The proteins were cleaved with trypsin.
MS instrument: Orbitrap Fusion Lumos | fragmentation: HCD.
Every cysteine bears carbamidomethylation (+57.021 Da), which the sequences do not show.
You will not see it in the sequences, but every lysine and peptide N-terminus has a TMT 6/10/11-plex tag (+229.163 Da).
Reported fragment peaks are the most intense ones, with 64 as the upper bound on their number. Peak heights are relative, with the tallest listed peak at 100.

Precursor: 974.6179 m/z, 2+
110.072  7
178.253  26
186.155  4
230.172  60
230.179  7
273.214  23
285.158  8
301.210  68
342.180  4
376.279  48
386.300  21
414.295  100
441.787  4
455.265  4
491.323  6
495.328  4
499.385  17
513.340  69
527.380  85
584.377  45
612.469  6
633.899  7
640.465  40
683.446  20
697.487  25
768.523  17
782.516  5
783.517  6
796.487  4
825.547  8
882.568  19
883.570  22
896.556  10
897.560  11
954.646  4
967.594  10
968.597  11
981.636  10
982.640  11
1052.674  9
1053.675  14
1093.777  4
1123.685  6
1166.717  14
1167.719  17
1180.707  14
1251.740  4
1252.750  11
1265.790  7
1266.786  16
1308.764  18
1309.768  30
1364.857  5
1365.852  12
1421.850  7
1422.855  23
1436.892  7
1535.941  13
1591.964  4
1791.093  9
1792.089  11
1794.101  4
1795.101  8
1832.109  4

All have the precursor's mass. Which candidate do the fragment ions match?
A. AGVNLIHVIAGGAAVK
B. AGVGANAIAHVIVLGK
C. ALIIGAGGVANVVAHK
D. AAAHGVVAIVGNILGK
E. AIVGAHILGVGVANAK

C fits best. Ion matches (b and y): 2 for A, 2 for B, 25 for C, 2 for D and 3 for E.

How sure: very high
Peak identities: 376.279 = y(1); 513.340 = y(2); 584.377 = y(3); 683.446 = y(4); 782.516 = y(5); 896.556 = y(6); 967.594 = y(7); 1123.685 = y(9); 1180.707 = y(10); 1251.740 = y(11); 1308.764 = y(12); 1421.850 = y(13); 301.210 = b(1); 414.295 = b(2); 527.380 = b(3); 640.465 = b(4); 697.487 = b(5); 768.523 = b(6); 825.547 = b(7); 882.568 = b(8); 981.636 = b(9); 1052.674 = b(10); 1166.717 = b(11); 1265.790 = b(12); 1364.857 = b(13); 495.328 = y(2)-H2O; 273.214 = a(1); 386.300 = a(2); 499.385 = a(3); 612.469 = a(4); 285.158 = VAN internal; 342.180 = GVAN internal; 110.072 = immonium H; 230.172 = intact tag; 897.560 = y(6) M+1; 968.597 = y(7) M+1; 982.640 = b(9) M+1; 1167.719 = b(11) M+1